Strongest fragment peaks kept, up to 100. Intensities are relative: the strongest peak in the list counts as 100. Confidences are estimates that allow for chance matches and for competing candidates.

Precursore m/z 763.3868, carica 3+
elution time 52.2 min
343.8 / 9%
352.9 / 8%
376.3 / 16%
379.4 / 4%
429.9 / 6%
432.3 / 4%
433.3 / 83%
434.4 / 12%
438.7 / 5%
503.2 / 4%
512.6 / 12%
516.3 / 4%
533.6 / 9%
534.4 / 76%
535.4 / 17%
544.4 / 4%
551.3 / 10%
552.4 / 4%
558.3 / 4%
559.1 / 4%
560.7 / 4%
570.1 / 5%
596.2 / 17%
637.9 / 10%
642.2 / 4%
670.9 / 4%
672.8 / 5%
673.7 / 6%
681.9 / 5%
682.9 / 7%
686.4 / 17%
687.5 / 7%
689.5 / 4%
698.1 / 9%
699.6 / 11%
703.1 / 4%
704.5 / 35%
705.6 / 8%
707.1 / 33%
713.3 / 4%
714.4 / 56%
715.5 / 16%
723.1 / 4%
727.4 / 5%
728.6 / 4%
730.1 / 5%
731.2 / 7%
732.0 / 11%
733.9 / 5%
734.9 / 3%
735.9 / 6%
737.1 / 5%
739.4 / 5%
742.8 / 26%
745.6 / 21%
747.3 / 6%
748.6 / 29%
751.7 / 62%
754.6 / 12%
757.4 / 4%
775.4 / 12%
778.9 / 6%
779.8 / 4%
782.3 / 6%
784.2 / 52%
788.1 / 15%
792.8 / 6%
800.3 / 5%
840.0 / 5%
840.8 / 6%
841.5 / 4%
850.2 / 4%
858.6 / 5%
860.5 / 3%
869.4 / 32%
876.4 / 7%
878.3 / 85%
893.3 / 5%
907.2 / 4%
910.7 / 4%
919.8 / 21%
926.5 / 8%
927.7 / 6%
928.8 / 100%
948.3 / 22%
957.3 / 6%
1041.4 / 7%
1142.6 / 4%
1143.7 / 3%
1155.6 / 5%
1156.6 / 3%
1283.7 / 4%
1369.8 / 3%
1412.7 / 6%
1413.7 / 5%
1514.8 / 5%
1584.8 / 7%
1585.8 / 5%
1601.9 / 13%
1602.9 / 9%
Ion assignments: 352.9 (y4++), 376.3 (y1), 433.3 (y2), 434.4 (y2 13C), 534.4 (y3), 535.4 (y3 13C), 551.3 (b3), 552.4 (b3 13C), 681.9 (y11++), 686.4 (y4-H2O or a4), 698.1 (b11-H2O++), 704.5 (y4), 705.6 (y4 13C), 707.1 (b11++), 714.4 (b4), 715.5 (b4 13C), 739.4 (y12++), 748.6 (b12-H2O++), 775.4 (y5), 784.2 (b13-H2O++), 788.1 (y13++), 792.8 (b13++), 858.6 (y6-H2O), 869.4 (y14++), 878.3 (b14++), 926.5 (b6), 928.8 (b15++), 948.3 (b16-H2O++ or b16-NH3++), 1155.6 (b9), 1156.6 (b9 13C), 1283.7 (b10), 1412.7 (b11), 1413.7 (b11 13C), 1584.8 (b13), 1585.8 (b13 13C)
ID: (+229.16)-SSFYPDGGDQETAK(+42.01)TGK(+229.16)
Match confidence: 99%
Mods: a TMT 6/10/11-plex tag on the N-terminus, acetylation on K14 and a TMT 6/10/11-plex tag on K17
Formula: C94[13C]8H156N22[15N]2O35
Precursor mass error: +0.5 ppm
Intensity explained: 63%
Bond coverage: 12 of 16
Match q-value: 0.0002
From protein: Bcl-2-associated transcription factor 1 (BCLAF1, Q9NYF8)
Protein positions: 319-335
Organism: Homo sapiens
Stretches of unproven order: S1-F3, G7-D9

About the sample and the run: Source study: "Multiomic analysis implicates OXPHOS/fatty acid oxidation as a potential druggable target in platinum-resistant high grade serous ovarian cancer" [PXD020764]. Origin (species): Homo sapiens. Conditions of this sample: material: cells; health: high grade serous ovarian cancer; extract: acetyl-lysine peptide enrichment (acetylome); multiplexed conditions: cell line pairs (platinum-sensitive and resistant), carboplatin 8 h, 24 h or vehicle, plus bridge channel. Digestion was done with trypsin. Setup: Orbitrap Fusion, CID. Expect fragment mass errors of up to 0.5 m/z.